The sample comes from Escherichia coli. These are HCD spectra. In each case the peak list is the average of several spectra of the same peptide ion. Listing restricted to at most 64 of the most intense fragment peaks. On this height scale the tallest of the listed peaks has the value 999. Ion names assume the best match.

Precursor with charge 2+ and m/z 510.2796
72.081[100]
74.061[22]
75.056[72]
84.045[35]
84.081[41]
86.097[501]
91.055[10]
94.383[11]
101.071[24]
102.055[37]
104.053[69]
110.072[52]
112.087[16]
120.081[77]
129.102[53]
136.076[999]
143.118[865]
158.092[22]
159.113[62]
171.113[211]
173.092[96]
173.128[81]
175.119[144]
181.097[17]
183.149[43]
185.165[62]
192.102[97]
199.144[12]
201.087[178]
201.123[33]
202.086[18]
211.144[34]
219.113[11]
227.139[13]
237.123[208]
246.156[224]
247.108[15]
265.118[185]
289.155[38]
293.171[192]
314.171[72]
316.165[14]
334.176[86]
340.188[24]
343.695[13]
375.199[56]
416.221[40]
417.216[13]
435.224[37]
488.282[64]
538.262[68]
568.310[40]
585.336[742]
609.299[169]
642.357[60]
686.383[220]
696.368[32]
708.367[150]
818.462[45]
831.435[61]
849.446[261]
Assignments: 175.119 y1 | 246.156 y2 | 375.199 y3 | 488.282 y4 | 585.336 y5 | 293.171 y5^2 | 686.383 y6 | 343.695 y6^2 | 849.446 y7 | 171.113 b2 | 334.176 b3 | 435.224 b4 | 158.092 y1-NH3 | 568.310 y5-NH3 | 831.435 y7-H2O | 416.221 y7-H2O^2 | 316.165 b3-H2O | 417.216 b4-H2O | 143.118 a2 | 173.092 int. EA-CO | 183.149 int. PL-CO | 201.087 int. EA | 211.144 int. PL | 237.123 int. YT-CO | 247.108 int. YT-H2O | 265.118 int. YT | 314.171 int. LEA | 340.188 int. PLE | 74.061 imm. T | 84.045 imm. E-H2O | 86.097 imm. L/I | 102.055 imm. E | 112.087 imm. R-NH3 | 136.076 imm. Y | 202.086 int. EA M+1
Potential peptides:
#1 GIYTPLEAR [very strong]
Elemental formula: C46H74N12O14
Matched intensity: 80%
Cleavages seen: 7 of 8
Organism: Escherichia coli